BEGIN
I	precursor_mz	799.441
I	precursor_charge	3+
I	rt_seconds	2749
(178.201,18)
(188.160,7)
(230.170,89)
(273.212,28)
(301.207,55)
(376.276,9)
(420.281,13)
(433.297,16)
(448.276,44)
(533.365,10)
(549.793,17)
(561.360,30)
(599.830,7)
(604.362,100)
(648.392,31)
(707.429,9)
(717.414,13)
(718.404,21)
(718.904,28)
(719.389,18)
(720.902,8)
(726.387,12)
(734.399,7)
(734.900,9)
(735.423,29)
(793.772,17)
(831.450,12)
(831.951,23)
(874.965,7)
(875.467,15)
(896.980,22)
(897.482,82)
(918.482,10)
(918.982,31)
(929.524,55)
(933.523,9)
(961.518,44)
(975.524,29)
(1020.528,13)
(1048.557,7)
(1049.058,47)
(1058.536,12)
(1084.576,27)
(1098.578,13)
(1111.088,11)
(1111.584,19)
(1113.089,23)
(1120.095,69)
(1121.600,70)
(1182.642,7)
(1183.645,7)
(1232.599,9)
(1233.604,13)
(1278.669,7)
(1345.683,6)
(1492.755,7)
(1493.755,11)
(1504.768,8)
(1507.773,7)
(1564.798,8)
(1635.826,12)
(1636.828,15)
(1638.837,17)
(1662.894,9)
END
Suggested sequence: (+229.16)-AFLSSPEHVNRPIN(+0.98)GNGK(+229.16) (fairly high, 90%)
Modified residues: a TMT 6/10/11-plex tag on the N-terminus, deamidation on N14 and a TMT 6/10/11-plex tag on K18
Theoretical neutral mass: 2395.3014 Da
Cleavages seen: 12 of 17
Observed mass: 2395.301 Da
Stretches of unproven order: P6-E7, V9-R11, P12-I13, G15-N16
Peak annotations:
mz,ion
376.28,y(1)
433.30,y(2)
604.36,y(4)
719.39,y(5)
929.52,y(7)
718.40,y(11)²⁺
831.45,y(13)²⁺
874.97,y(14)²⁺
918.48,y(15)²⁺
1048.56,y(17)²⁺
301.21,b(1)
448.28,b(2)
561.36,b(3)
648.39,b(4)
735.42,b(5)
961.52,b(7)
1098.58,b(8)
549.79,b(8)²⁺
734.40,b(11)²⁺
896.98,b(14)²⁺
1182.64,y(9)-NH3
717.41,b(5)-H2O
273.21,a(1)
420.28,a(2)
533.37,a(3)
707.43,a(5)
933.52,a(7)
793.77,precursor-NH3³⁺
230.17,whole tag
718.90,y(11)²⁺+i
734.90,b(11)²⁺+i
831.95,y(13)²⁺+i
1183.65,y(9)-NH3+i

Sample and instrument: The origin of the sample is Mus musculus. Sample details: run type: fraction series; material: liver; genotype: Hlcs floxed; time: 24 h fasted; tmt mix: eGFP-injected control and iCre-injected Hlcs liver knockout; fraction: 8. The digestion used trypsin. Fragmentation by HCD; spectra measured on Orbitrap Fusion Lumos.